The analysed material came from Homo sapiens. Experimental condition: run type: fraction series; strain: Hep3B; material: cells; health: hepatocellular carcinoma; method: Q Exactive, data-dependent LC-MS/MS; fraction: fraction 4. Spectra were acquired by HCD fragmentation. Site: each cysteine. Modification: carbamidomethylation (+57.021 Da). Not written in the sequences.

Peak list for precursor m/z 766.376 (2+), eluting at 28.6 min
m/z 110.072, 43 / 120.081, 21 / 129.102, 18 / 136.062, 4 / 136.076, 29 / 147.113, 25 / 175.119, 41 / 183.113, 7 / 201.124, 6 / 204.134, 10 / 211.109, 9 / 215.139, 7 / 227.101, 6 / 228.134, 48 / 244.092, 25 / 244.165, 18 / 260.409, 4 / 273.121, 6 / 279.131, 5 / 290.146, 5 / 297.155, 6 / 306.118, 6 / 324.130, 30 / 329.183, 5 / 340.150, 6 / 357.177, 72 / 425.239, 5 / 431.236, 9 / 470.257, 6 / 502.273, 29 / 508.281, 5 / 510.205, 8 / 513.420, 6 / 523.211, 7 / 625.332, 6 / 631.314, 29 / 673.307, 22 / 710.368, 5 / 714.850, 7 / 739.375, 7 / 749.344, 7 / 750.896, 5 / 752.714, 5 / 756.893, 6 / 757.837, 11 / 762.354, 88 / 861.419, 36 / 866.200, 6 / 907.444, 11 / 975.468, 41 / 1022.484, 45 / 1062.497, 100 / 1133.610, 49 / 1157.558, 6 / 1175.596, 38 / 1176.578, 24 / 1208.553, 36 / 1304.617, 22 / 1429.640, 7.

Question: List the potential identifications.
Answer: INELSNVMEANAAR - good, 90%

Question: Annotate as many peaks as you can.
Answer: {"y1": 175.119, "y4": 431.236, "y5": 502.273, "y6": 631.314, "y7": 762.354, "y8": 861.419, "y9": 975.468, "y10": 1062.497, "y12": 1304.617, "b2": 228.134, "b3": 357.177, "b4": 470.257, "b2-NH3": 211.109, "b3-NH3": 340.150, "a3": 329.183, "int LS-H2O": 183.113, "int LS": 201.124, "int NE": 244.092}

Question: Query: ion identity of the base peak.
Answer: m/z 1062.497 is identified as y10, representing the last 10 residues (SNVMEANAAR), charge 1+.